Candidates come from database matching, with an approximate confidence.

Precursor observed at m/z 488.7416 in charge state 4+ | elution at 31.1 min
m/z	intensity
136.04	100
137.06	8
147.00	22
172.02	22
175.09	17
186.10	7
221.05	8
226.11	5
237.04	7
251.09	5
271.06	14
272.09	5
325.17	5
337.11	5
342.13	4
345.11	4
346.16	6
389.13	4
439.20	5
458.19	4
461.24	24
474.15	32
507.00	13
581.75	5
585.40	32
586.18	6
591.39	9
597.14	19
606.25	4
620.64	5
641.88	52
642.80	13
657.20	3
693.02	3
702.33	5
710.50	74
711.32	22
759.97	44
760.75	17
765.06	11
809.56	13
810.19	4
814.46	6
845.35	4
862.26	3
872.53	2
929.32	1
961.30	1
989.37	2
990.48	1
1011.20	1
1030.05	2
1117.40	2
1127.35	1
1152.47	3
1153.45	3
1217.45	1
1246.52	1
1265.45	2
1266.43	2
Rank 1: YGNVVHLYERDCSIQR (almost certain, 99%)
Calculated monoisotopic mass: 1950.9370 Da
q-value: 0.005
Protein match: Pyruvate carboxylase (LOC108715122, A0A1L8GCZ4)
Neutral mass: 1950.937 Da
Stretches of unproven order: Y8-E9, R10-D11, C12-Q15
Assigned peaks:
y(1)	175.09
y(5)	606.25
y(7)²⁺	439.20
y(9)²⁺	585.40
y(10)²⁺	641.88
y(11)²⁺	710.50
y(12)²⁺	759.97
y(13)²⁺	809.56
y(15)³⁺	597.14
b(2)	221.05
y(9)-NH3	1152.47
y(11)³⁺ or b(8)²⁺	474.15
y(12)³⁺ or b(13)-H2O³⁺	507.00
imm. Y	136.04
y(9)-NH3 iso1	1153.45

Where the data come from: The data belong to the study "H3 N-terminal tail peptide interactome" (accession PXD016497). The material is from Xenopus laevis. Sample details: material: egg extract; extract: biotinylated H3.3 N-terminal tail peptide pull-down, streptavidin beads. The proteins had been digested by trypsin. Fragmentation by HCD; spectra measured on Orbitrap Fusion. Low-resolution MS/MS; allow 0.5 m/z on fragment masses.